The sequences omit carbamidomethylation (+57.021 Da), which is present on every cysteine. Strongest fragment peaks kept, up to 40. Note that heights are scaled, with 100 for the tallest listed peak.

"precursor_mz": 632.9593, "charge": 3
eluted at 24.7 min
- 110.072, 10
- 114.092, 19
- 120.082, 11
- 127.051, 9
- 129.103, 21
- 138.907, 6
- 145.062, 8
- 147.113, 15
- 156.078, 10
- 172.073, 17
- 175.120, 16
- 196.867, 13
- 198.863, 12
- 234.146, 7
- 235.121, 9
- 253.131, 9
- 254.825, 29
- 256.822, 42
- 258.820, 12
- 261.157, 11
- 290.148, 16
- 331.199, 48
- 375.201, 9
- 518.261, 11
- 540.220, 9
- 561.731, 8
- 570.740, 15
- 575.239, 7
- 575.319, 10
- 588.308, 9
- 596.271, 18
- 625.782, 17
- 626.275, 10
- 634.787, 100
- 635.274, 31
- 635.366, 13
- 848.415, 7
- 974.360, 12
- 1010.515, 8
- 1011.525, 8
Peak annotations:
147.113: y1 +K
261.157: y3 +GG
518.261: y5 +EQ
848.415: y9
172.073: b2 +GN
129.103: y1-18
Best match: GNIGSSSGSASGSGSSVEQGGK
Posterior probability: 60%

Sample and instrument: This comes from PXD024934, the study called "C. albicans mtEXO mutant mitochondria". This sample is of Candida albicans origin. Sample details: material: isolated mitochondria; extract: FASP trypsin digest. The proteins were cleaved with trypsin. Acquisition details: instrument LTQ Orbitrap Elite, fragmentation HCD.